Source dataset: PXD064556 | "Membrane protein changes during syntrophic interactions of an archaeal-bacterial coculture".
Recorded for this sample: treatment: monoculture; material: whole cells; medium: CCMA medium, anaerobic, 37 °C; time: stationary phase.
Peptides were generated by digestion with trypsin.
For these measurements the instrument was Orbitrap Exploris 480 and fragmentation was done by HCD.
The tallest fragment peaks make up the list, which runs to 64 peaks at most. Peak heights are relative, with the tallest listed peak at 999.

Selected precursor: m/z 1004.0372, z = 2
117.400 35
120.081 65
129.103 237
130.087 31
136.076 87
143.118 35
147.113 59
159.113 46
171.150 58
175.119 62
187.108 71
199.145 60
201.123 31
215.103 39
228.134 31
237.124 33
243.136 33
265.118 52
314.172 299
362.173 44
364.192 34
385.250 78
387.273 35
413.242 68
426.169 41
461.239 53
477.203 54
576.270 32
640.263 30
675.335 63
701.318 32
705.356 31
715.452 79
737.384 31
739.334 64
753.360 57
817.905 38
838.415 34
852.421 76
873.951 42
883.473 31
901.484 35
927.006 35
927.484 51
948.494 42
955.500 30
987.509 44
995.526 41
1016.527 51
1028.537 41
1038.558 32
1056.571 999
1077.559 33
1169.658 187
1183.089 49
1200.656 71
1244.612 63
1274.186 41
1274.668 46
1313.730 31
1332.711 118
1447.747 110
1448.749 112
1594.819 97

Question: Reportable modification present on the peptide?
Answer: No, there is none to report.

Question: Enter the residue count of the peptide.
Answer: 17 amino acid residues.

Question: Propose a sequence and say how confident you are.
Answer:
  VVDVFDYLPEDTQVLVR (90%)

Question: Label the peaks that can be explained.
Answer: 120.081 F immonium; 136.076 Y immonium; 171.150 a2; 175.119 y1; 187.108 internal-VD-CO; 199.145 b2; 215.103 internal-VD; 228.134 internal-QV; 314.172 b3; 362.173 internal-DVF; 387.273 y3; 413.242 b4; 426.169 internal-FDY; 461.239 internal-VDVF; 477.203 internal-DVFD; 675.335 b6; 715.452 y6; 838.415 b7; 995.526 precursor-NH3++; 1038.558 y9-H2O; 1056.571 y9; 1169.658 y10; 1332.711 y11; 1447.747 y12; 1448.749 y12 13C; 1594.819 y13

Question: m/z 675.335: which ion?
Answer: The peak at m/z 675.335 is assigned to b6, which represents the first 6 residues (VVDVFD), charge 1+.

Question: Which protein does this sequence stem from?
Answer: GTP cyclohydrolase MptA (mptA, Q6M183, Methanococcus maripaludis), residues 267 to 283.

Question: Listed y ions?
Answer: y1, y3, y6, y9, y10, y11, y12 and y13.

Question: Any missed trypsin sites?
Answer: No missed sites.